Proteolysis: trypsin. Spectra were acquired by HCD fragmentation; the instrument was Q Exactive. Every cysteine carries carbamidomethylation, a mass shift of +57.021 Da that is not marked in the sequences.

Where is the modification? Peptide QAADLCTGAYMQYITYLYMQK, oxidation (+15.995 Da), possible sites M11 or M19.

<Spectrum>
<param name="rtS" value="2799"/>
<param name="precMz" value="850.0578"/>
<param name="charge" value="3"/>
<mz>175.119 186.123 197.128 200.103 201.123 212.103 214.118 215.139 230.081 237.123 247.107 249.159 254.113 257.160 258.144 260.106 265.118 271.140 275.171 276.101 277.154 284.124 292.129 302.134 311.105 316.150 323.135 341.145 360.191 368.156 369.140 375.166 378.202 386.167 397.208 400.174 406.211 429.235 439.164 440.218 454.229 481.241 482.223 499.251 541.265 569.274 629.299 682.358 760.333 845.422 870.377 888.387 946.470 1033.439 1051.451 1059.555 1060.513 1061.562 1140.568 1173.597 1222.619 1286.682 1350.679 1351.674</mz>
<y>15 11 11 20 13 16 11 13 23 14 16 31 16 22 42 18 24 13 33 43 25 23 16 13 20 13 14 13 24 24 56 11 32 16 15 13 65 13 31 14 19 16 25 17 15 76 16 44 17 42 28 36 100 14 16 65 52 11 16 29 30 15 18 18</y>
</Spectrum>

On the basis of y3 at 406.211, y4 at 569.274 and y7 at 946.470, the site that fits is M11, not M19. The location is M11: QAADLCTGAYM(+15.99)QYITYLYMQK.

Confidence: 0.99
Marked peaks: 197.128: IT-H2O internal, 200.103: b2, 215.139: IT internal, 237.123: TY-CO internal, 247.107: TY-H2O internal, 249.159: YI-CO internal, 254.113: b3-NH3, 257.160: y2-H2O, 258.144: y2-NH3, 260.106: MQ internal, 265.118: TY internal, 271.140: b3, 275.171: y2, 276.101: M(+15.99)Q internal, 277.154: YI internal, 292.129: QY internal, 311.105: YM(+15.99) internal, 360.191: YIT-H2O internal, 368.156: b4-H2O, 369.140: b4-NH3, 378.202: YIT internal, 386.167: b4, 406.211: y3, 439.164: YM(+15.99)Q internal, 440.218: YLY internal, 481.241: b5-H2O, 482.223: b5-NH3, 499.251: b5, 541.265: YITY internal, 569.274: y4, 682.358: y5, 760.333: b7, 845.422: y6, 870.377: b9-H2O, 888.387: b9, 946.470: y7, 1033.439: b10-H2O, 1051.451: b10, 1059.555: y8, 1222.619: y9, 1350.679: y10, 1351.674: y10 iso1